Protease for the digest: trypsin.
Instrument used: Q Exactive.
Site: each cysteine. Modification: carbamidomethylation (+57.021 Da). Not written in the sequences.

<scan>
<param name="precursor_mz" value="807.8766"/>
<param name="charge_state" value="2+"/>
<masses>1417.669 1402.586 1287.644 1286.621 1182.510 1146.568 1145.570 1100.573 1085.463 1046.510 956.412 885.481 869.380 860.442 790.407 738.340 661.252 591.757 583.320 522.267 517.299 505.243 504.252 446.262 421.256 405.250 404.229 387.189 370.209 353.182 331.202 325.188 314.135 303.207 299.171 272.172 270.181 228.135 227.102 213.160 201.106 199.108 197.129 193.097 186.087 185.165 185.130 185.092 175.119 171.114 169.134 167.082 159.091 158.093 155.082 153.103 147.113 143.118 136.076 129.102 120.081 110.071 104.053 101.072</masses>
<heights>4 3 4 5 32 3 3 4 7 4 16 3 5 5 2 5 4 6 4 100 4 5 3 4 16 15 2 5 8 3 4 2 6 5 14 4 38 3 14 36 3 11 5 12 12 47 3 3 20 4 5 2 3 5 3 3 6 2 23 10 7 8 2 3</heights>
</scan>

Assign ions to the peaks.
ion	m/z
y1+ +R	175.12
y4+ +PSY	522.27
y6+ +TD	738.34
y7+ +M	869.38
y8+ +S	956.41
y9+ +E	1085.46
y10+ +P	1182.51
y10++	591.76
y12+ +GY	1402.59
b2+ +LV	213.16
b3+ +G	270.18
y1-NH3+	158.09
y4-H2O+	504.25
y4-NH3+	505.24
a2+	185.17
internal-PS-H2O	167.08
internal-PS	185.09
internal-PE-CO	199.11
internal-PE	227.10
internal-PES	314.14
internal-PESMTD	661.25
imm M	104.05
imm Y	136.08

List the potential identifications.
1) LVGYPESMTDPSYR, probability 0.99

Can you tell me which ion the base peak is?
Ion y4+ is the peak at m/z 522.267: the last 4 residues (PSYR), charge 1+.

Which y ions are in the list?
y1, y4, y6, y7, y8, y9, y10 and y12.

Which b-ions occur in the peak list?
b2 and b3.